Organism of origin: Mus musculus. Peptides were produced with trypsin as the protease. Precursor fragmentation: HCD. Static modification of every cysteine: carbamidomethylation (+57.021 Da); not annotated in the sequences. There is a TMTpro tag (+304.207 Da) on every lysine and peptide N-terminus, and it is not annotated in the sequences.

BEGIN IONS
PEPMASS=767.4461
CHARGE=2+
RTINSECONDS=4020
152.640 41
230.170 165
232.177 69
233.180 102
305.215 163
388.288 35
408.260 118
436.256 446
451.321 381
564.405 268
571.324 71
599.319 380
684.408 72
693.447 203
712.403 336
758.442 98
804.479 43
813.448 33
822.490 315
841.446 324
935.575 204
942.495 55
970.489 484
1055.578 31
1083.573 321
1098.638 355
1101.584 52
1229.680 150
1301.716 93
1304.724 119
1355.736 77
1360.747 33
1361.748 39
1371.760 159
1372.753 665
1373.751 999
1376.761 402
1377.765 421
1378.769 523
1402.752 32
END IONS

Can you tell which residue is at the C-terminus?
K, that is, lysine.

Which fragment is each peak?
970.489	b5
436.256	b1
451.321	y1
599.319	b2
1098.638	y6
712.403	b3
841.446	b4
1083.573	b6
822.490	y4
564.405	y2
935.575	y5
693.447	y3
305.215	whole tag
408.260	a1
758.442	parent-18^2
684.408	a3
571.324	a2
942.495	a5
804.479	y4-18
813.448	a4
1055.578	a6

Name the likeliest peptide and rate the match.
- MYIEELK (0.99)